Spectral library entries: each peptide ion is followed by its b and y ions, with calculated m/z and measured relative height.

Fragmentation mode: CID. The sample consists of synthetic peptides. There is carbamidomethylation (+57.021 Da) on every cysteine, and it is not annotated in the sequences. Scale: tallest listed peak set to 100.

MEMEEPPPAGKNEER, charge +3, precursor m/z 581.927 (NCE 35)
(1311.571,1) b12
(1094.559,1) y10
(997.506,1) y9
(941.374,1) b8
(900.453,1) y8
(844.322,1) b7
(806.867,22) y14²⁺
(803.401,2) y7
(785.332,2) b14²⁺
(747.269,1) b6
(742.346,100) y13²⁺
(732.363,1) y6
(720.810,1) b13²⁺
(676.826,29) y12²⁺
(675.342,1) y5
(656.289,1) b12²⁺
(650.216,7) b5
(612.304,13) y11²⁺
(599.268,1) b11²⁺
(547.783,61) y10²⁺
(547.247,2) y4
(521.173,4) b4
(499.257,4) y9²⁺
(450.730,2) y8²⁺
(433.204,1) y3
(402.204,1) y7²⁺
(392.131,4) b3
(366.685,1) y6²⁺
(338.175,1) y5²⁺
(304.162,1) y2
(274.127,1) y4²⁺
(261.090,16) b2
(217.106,1) y3²⁺
(175.119,1) y1

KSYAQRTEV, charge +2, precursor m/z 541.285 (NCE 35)
(964.485,4) b8
(953.469,100) y8
(866.437,47) y7
(835.442,2) b7
(734.394,4) b6
(703.373,30) y6
(632.336,18) y5
(578.293,1) b5
(504.278,10) y4
(482.746,59) b8²⁺
(477.238,1) y8²⁺
(450.235,4) b4
(433.722,3) y7²⁺
(418.225,4) b7²⁺
(379.198,2) b3
(367.701,2) b6²⁺
(352.190,1) y6²⁺
(348.177,1) y3
(247.129,1) y2
(216.134,4) b2

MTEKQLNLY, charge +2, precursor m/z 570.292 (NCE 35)
(1008.536,8) y8
(958.503,38) b8
(907.488,19) y7
(845.419,47) b7
(778.446,8) y6
(731.376,33) b6
(650.351,5) y5
(618.292,7) b5
(522.292,3) y4
(504.772,6) y8²⁺
(490.233,5) b4
(479.755,100) b8²⁺
(454.248,1) y7²⁺
(423.213,20) b7²⁺
(409.208,13) y3
(366.191,1) b6²⁺
(362.138,3) b3
(309.649,1) b5²⁺
(295.165,25) y2
(233.095,8) b2
(182.081,14) y1

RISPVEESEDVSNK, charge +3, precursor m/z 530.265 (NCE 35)
(1241.601,1) b11
(1142.532,3) b10
(1135.511,1) y10
(1036.443,4) y9
(1027.505,1) b9
(907.400,10) y8
(898.463,3) b8
(811.431,16) b7
(778.358,24) y7
(721.842,11) b13²⁺
(691.326,27) y6
(682.388,32) b6
(664.820,17) b12²⁺
(660.302,1) y12²⁺
(621.304,37) b11²⁺
(616.786,3) y11²⁺
(571.770,19) b10²⁺
(568.259,1) y10²⁺
(562.283,39) y5
(553.346,43) b5
(518.725,100) y9²⁺
(514.256,13) b9²⁺
(454.277,23) b4
(449.735,41) b8²⁺
(447.256,12) y4
(389.682,1) y7²⁺
(357.224,11) b3
(348.188,39) y3
(346.167,3) y6²⁺
(341.698,1) b6²⁺
(277.176,8) b5²⁺
(270.192,2) b2
(261.156,10) y2
(227.642,5) b4²⁺
(224.132,1) y4²⁺
(179.116,1) b3²⁺
(174.598,1) y3²⁺

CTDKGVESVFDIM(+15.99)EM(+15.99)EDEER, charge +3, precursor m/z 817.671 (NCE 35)
(1661.667,1) y13
(1627.698,1) b14
(1498.655,8) b13
(1475.567,17) y11
(1351.620,23) b12
(1328.498,31) y10
(1238.536,39) b11
(1213.471,12) y9
(1145.988,2) y19²⁺
(1138.948,52) b19²⁺
(1123.509,44) b10
(1100.387,100) y8
(1095.464,4) y18²⁺
(1074.426,40) b18²⁺
(1037.951,6) y17²⁺
(1009.905,55) b17²⁺
(976.440,56) b9
(973.903,2) y16²⁺
(953.352,95) y7
(952.392,60) b16²⁺
(945.393,1) y15²⁺
(895.858,5) y14²⁺
(887.870,30) b15²⁺
(877.372,18) b8
(831.337,7) y13²⁺
(824.309,19) y6
(790.340,57) b7
(787.821,9) y12²⁺
(749.831,53) b13²⁺
(738.287,54) y11²⁺
(677.274,48) y5
(676.314,48) b12²⁺
(664.753,35) y10²⁺
(661.297,19) b6
(619.772,91) b11²⁺
(607.239,44) y9²⁺
(562.258,18) b10²⁺
(562.229,18) b5
(550.697,36) y8²⁺
(548.231,46) y4
(505.208,5) b4
(488.724,22) b9²⁺
(477.179,5) y7²⁺
(439.190,7) b8²⁺
(433.204,30) y3
(412.658,2) y6²⁺
(395.674,2) b7²⁺
(377.113,5) b3
(339.140,2) y5²⁺
(304.162,25) y2
(281.618,1) b5²⁺
(262.086,3) b2

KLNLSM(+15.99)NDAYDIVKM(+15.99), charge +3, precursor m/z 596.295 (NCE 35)
(1493.730,5) b13
(1394.662,2) b12
(1281.578,2) b11
(1231.533,1) y10
(1166.551,3) b10
(1084.498,1) y9
(1003.488,25) b9
(970.455,2) y8
(932.451,7) b8
(855.428,16) y7
(829.892,11) y14²⁺
(817.424,5) b7
(811.416,96) b14²⁺
(784.391,71) y6
(773.350,16) y13²⁺
(747.369,79) b13²⁺
(716.328,5) y12²⁺
(703.381,8) b6
(697.835,81) b12²⁺
(659.786,14) y11²⁺
(641.293,56) b11²⁺
(621.328,100) y5
(616.270,4) y10²⁺
(583.779,32) b10²⁺
(556.345,5) b5
(542.753,5) y9²⁺
(506.301,37) y4
(502.247,51) b9²⁺
(485.731,6) y8²⁺
(469.313,21) b4
(466.729,26) b8²⁺
(428.218,7) y7²⁺
(409.215,5) b7²⁺
(393.217,74) y3
(356.229,3) b3
(352.194,3) b6²⁺
(311.167,3) y5²⁺
(294.148,24) y2
(253.654,1) y4²⁺
(242.186,2) b2
(235.160,2) b4²⁺
(197.112,1) y3²⁺
(178.618,1) b3²⁺
(166.053,1) y1

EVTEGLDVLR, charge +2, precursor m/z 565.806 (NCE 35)
(1001.563,1) y9
(956.494,3) b9
(902.494,45) y8
(843.409,3) b8
(801.446,25) y7
(744.341,2) b7
(672.404,100) y6
(629.314,6) b6
(615.382,21) y5
(516.230,4) b5
(502.298,92) y4
(501.285,2) y9²⁺
(459.209,6) b4
(451.751,60) y8²⁺
(401.227,5) y7²⁺
(387.271,19) y3
(336.706,1) y6²⁺
(330.166,3) b3
(308.195,1) y5²⁺
(288.203,40) y2
(229.118,9) b2
(175.119,7) y1

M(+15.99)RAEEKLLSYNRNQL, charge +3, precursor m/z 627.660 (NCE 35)
(1377.749,1) y11
(1248.706,1) y10
(1120.611,8) y9
(1074.561,1) b9
(1007.527,42) y8
(987.529,2) b8
(894.443,100) y7
(875.439,17) b14²⁺
(874.445,6) b7
(867.468,9) y14²⁺
(811.409,19) b13²⁺
(807.411,43) y6
(789.418,4) y13²⁺
(761.361,32) b6
(754.388,7) b12²⁺
(689.378,12) y11²⁺
(676.337,3) b11²⁺
(644.347,25) y5
(633.266,17) b5
(619.316,8) b10²⁺
(560.809,5) y9²⁺
(537.784,10) b9²⁺
(530.305,10) y4
(504.267,23) y8²⁺
(504.223,23) b4
(494.268,30) b8²⁺
(447.725,1) y7²⁺
(437.726,47) b7²⁺
(404.209,1) y6²⁺
(381.184,5) b6²⁺
(375.181,2) b3
(374.203,1) y3
(322.677,1) y5²⁺
(317.137,1) b5²⁺
(304.144,2) b2
(260.160,1) y2
(188.094,1) b3²⁺

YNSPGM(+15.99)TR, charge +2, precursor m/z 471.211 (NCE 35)
(778.351,2) y7
(767.303,2) b7
(666.255,2) b6
(664.308,67) y6
(577.276,58) y5
(519.220,1) b5
(480.223,4) y4
(462.198,100) b4
(423.202,3) y3
(389.679,3) y7²⁺
(365.146,26) b3
(332.658,10) y6²⁺
(289.142,2) y5²⁺
(278.114,54) b2
(276.167,2) y2
(175.119,2) y1

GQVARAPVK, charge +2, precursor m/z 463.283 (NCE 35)
(779.452,100) b8
(740.478,81) y7
(680.384,6) b7
(641.409,75) y6
(583.331,43) b6
(570.372,27) y5
(512.294,24) b5
(434.772,46) y8²⁺
(414.271,27) y4
(390.230,19) b8²⁺
(370.742,52) y7²⁺
(356.193,8) b4
(343.234,31) y3
(340.696,8) b7²⁺
(321.208,6) y6²⁺
(285.156,17) b3
(246.181,7) y2
(207.639,2) y4²⁺
(186.087,50) b2
(147.113,22) y1